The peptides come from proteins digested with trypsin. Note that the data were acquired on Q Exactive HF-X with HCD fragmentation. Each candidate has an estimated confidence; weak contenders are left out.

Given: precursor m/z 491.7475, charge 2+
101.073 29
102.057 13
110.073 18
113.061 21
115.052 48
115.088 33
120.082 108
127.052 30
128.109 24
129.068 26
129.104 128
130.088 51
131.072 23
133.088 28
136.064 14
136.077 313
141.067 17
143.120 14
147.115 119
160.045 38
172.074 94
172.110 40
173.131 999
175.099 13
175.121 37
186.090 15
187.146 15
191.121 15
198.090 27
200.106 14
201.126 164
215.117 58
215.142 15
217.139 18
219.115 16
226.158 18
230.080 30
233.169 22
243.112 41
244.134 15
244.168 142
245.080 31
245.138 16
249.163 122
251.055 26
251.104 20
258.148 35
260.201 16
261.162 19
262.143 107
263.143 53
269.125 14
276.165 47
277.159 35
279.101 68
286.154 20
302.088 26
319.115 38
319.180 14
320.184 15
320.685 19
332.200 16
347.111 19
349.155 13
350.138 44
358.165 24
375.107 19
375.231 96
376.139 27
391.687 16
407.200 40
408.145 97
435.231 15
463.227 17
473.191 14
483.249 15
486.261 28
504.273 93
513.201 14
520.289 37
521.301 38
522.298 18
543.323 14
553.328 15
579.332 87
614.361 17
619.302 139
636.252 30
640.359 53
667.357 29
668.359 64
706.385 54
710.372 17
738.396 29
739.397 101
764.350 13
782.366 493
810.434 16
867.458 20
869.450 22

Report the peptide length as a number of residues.
Number of residues: 8.

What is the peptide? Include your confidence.
SLYDELDK
How sure: confident
Alternatives: none close

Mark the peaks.
Imm-E at 102.057 | y1-H2O at 129.104 | y1-NH3 at 130.088 | Imm-Y at 136.077 | y1 at 147.115 | a2 at 173.131 | b2 at 201.126 | y2-H2O at 244.134 | internal-DE at 245.080 | internal-LY-CO at 249.163 | internal-YD-CO at 251.104 | y2 at 262.143 | internal-LY at 277.159 | internal-YD at 279.101 | internal-DEL at 358.165 | y3 at 375.231 | y6(2+) at 391.687 | internal-YDE at 408.145 | internal-DELD at 473.191 | y4-H2O at 486.261 | y4 at 504.273 | y5 at 619.302 | y6-H2O at 764.350 | y6 at 782.366

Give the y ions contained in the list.
y1, y2, y3, y4, y5 and y6.

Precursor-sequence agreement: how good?
Error +15.2 ppm vs. calculated m/z 491.7400.

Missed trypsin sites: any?
None.